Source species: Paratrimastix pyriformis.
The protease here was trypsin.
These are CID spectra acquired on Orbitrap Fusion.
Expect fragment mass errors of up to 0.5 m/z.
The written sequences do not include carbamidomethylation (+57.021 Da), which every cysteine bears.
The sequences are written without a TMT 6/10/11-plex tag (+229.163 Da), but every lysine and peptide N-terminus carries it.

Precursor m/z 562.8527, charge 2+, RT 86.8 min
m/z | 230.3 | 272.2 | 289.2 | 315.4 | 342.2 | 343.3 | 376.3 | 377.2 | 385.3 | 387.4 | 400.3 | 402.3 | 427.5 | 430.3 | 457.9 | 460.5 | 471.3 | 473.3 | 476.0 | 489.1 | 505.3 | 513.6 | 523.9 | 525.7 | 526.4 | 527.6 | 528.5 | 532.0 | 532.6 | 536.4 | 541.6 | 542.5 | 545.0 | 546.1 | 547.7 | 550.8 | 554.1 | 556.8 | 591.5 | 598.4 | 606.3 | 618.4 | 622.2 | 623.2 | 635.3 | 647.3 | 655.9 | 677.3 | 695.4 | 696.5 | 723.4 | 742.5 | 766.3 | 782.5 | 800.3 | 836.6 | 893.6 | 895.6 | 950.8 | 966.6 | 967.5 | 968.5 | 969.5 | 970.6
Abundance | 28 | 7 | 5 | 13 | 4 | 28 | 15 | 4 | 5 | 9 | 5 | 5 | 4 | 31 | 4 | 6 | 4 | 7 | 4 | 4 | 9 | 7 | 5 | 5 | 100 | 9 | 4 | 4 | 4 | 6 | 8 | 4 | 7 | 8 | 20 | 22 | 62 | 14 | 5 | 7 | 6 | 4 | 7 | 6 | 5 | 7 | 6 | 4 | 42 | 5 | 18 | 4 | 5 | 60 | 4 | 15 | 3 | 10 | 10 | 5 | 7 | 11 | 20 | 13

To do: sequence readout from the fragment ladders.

In neutral form, the 2+ precursor at m/z 562.8527 has a mass of 1123.691 Da.

y series | from C-terminus | start H2O + H+ (19.018):
y? 289.2: +270.2 = maybe N + R; order not shown
y? 598.4: +309.2 = a stretch that the mass alone does not identify
y? 695.4: +97.0 = P
y? 782.5: +87.1 = S
What is left from the last y ion to MH+: 342.2 = L/I with the terminal +229.16

Series: b; read from: N-terminus; start: a proton (1.007):
b1 343.3: +342.3 = L/I with the terminal +229.16
b2 430.3: +87.0 = S
b? 723.4: +293.1 = maybe H + R; order not shown
b? 836.6: +113.2 = L/I
b? 893.6: +57.0 = G
b? 950.8: +57.2 = G
From the last b ion up to MH+ less water: 155.9 = R

b 723.4 plus y 598.4 differs from the neutral mass plus two protons by 196.1 = maybe P + V; order not shown

Combined: LSP<gap 196.1>LGGR. These steps give only the mass of each gap. Any L could be I.

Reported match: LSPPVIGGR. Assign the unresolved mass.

The gap of 196.1 is PV, calculated 196.121.
The peptide's calculated mass is 1123.692 Da.

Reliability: firm
Peak assignments:
| m/z | ion |
|---|---|
| 289.2 | y(3) |
| 598.4 | y(6) |
| 695.4 | y(7) |
| 782.5 | y(8) |
| 343.3 | b(1) |
| 430.3 | b(2) |
| 723.4 | b(5) |
| 836.6 | b(6) |
| 893.6 | b(7) |
| 950.8 | b(8) |
| 272.2 | y(3)-NH3 |
| 385.3 | y(4)-NH3 |
| 606.3 | b(4)-H2O |
| 315.4 | a(1) |
| 554.1 | prec-H2O^2 |
| 696.5 | y(7) isotope |